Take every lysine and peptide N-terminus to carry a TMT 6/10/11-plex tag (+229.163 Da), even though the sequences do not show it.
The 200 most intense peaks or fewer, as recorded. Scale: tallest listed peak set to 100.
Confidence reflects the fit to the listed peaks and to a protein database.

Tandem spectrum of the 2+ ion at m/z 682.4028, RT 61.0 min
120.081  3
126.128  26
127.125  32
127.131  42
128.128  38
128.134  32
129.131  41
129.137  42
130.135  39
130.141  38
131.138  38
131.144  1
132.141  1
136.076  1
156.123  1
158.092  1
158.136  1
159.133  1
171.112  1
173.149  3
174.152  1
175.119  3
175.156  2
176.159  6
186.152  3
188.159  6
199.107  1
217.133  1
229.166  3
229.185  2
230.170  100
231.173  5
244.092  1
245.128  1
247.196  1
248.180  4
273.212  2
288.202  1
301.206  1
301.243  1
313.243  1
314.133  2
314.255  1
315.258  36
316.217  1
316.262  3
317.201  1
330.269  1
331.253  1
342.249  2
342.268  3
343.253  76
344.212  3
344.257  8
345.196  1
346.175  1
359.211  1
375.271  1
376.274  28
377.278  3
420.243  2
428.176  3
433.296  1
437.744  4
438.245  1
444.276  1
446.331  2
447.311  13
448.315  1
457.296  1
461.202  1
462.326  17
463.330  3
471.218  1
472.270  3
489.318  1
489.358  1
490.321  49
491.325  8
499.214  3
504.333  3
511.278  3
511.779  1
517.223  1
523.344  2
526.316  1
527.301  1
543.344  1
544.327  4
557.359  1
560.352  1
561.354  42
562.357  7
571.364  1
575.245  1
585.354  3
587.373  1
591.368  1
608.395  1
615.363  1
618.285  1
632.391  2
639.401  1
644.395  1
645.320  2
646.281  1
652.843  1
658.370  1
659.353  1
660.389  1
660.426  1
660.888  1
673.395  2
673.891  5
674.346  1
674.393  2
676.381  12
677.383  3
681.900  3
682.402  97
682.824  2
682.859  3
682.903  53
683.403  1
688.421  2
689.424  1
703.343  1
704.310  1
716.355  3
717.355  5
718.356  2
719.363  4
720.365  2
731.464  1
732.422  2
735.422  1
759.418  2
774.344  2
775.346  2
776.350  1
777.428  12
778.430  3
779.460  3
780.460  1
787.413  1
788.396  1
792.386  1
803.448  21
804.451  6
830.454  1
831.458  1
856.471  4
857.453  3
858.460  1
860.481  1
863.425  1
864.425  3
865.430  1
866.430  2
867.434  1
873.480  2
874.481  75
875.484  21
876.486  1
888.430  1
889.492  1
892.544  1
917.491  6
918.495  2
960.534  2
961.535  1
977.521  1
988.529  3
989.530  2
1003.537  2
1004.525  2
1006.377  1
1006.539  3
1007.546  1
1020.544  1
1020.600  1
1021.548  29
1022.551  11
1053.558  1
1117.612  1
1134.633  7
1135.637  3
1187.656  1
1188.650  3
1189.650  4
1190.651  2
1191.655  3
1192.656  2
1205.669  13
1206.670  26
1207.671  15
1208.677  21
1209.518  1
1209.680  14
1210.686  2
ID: LFPTDNAK
Match confidence: 0.99
Competing matches: none close
Modifications: only the fixed ones; Calculated mass: 1362.7913 Da; Error: -0.2 ppm; Intensity explained: 81%; From protein: RH07106p (Dmel\CG3061, Q9VFP0); Neutral mass: 1362.791 Da
Interpreted peaks: 120.081 imm(F), 126.128 tag reporter, 127.125 tag reporter, 127.131 tag reporter, 128.128 tag reporter, 128.134 tag reporter, 129.131 tag reporter, 129.137 tag reporter, 130.135 tag reporter, 130.141 tag reporter, 131.138 tag reporter, 131.144 tag reporter, 132.141 tag reporter iso1, 171.112 int PT-CO, 199.107 int PT, 217.133 int FP-CO, 230.170 whole tag, 231.173 whole tag iso1, 245.128 int FP, 314.133 int PTD, 315.258 a1, 316.262 a1 iso1, 343.253 b1, 344.257 b1 iso1, 346.175 int FPT, 376.274 y1, 377.278 y1 iso1, 428.176 int PTDN, 437.744 y6++, 438.245 y6++ iso1, 447.311 y2, 448.315 y2 iso1, 461.202 int FPTD, 462.326 a2, 463.330 a2 iso1, 490.321 b2, 491.325 b2 iso1, 499.214 int PTDNA, 511.278 y7++, 511.779 y7++ iso1, 543.344 y3-H2O, 544.327 y3-NH3, 561.354 y3, 562.357 y3 iso1, 587.373 b3, 658.370 y4-H2O, 659.353 y4-NH3, 660.426 a4, 673.395 prec-H2O++, 673.891 prec-NH3++, 674.393 prec-NH3++ iso1, 676.381 y4, 677.383 y4 iso1, 682.402 prec++, 682.903 prec++ iso1, 683.403 prec++ iso2, 688.421 b4, 689.424 b4 iso1, 759.418 y5-H2O, 777.428 y5, 778.430 y5 iso1, 803.448 b5, 804.451 b5 iso1, 856.471 y6-H2O, 857.453 y6-NH3, 858.460 y6-NH3 iso1, 874.481 y6, 875.484 y6 iso1, 876.486 y6 iso2, 889.492 a6, 917.491 b6, 918.495 b6 iso1, 960.534 a7, 961.535 a7 iso1, 988.529 b7, 989.530 b7 iso1, 1003.537 y7-H2O, 1004.525 y7-NH3, 1021.548 y7, 1022.551 y7 iso1

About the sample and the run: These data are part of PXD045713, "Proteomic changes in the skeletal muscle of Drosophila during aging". Sample organism: Drosophila melanogaster. Recorded for this sample: run type: fraction series; strain: w1118; material: thorax (skeletal muscle), male; mixed conditions: age 1 week and 8 weeks; fraction: 4. The protease used was trypsin. MS/MS on Orbitrap Fusion, fragmentation by HCD.